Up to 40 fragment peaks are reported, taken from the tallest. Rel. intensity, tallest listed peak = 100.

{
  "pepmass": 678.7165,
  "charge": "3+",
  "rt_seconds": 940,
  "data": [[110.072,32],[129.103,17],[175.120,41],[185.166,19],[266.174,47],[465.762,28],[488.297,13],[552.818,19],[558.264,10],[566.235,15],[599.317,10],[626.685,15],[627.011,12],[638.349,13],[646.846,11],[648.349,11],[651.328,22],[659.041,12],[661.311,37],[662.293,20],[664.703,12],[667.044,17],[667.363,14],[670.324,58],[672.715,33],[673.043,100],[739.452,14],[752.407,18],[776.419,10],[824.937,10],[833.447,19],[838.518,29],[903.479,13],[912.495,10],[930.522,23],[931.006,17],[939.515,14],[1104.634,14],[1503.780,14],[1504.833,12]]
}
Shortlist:
1. VIRDGVVVHEGNIDSLRR	fairly confident
Molecular formula: C86H148N30O27 | Share of listed intensity explained: 59% | Cleavages seen: 8 of 17 | Precursor neutral mass: 2033.128 Da
Annotation: 175.120 y1 | 266.174 y4^2+ | 930.522 y8 | 465.762 y8^2+ | 648.349 y11^2+ | 833.447 y15^2+ | 739.452 b7 | 838.518 b8 | 488.297 b9^2+ | 1104.634 b10 | 552.818 b10^2+ | 638.349 b12^2+ | 1503.780 b14 | 752.407 b14^2+ | 912.495 y8-H2O | 824.937 y15-NH3^2+ | 185.166 a2 | 672.715 prec-H2O^3+ | 673.043 prec-NH3^3+ | 110.072 imm H

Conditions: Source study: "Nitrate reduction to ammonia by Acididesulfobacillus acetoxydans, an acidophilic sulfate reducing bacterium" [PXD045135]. The biological source of the sample is Acididesulfobacillus acetoxydans. Recorded for this sample: strain: DSM 29876; material: cells; medium: anoxic basal medium with glycerol and yeast extract; time: mid-exponential phase; treatment: nitrate as electron acceptor (20 mM nitrate). Peptides were produced with trypsin as the protease. Measured on Orbitrap Exploris 480 (HCD).